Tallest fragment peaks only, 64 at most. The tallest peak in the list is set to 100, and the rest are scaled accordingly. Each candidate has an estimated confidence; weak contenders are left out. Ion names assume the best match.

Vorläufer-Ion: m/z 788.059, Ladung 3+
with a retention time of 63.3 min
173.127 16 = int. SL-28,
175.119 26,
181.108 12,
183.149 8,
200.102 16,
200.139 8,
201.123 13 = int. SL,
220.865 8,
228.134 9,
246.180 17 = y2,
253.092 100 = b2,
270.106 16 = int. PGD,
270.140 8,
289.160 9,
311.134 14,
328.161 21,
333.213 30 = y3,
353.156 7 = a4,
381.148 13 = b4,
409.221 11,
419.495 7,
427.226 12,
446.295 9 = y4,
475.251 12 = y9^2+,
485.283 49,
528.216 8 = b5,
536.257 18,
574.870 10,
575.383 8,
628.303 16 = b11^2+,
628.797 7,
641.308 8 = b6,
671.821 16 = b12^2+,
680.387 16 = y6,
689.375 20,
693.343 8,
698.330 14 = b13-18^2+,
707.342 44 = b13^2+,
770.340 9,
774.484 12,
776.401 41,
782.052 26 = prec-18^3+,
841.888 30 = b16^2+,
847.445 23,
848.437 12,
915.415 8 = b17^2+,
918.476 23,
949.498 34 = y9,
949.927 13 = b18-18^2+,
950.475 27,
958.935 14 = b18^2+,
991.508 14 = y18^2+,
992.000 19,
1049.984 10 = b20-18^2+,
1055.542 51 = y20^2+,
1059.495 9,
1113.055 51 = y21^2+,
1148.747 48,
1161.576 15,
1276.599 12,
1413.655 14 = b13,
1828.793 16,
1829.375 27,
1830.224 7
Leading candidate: HDGAFLIRESESAPGDFSLSVK - 99%
Bonds covered: 13 of 21 | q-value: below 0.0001 | Organism: Homo sapiens | Neutral mass: 2361.155 Da | Order not shown by the fragments: G3-A4, I7-E11, P14-D16, V21-K22

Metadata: The sample analysed here came from Homo sapiens. The study asks which proteins interact with the previously uncharacterised protein CYYR1. HEK293 cells were transfected with GFP-CYYR1 or GFP alone, and lysates were purified on GFP-Trap resin and compared by label-free quantitative proteomics, with five biological replicates per condition. Conditions of this sample: strain: HEK293; material: cell lysate; extract: GFP-Trap affinity pull-down. The digestion used trypsin. The fragmentation method was HCD, and the measurements were made on Q Exactive HF-X.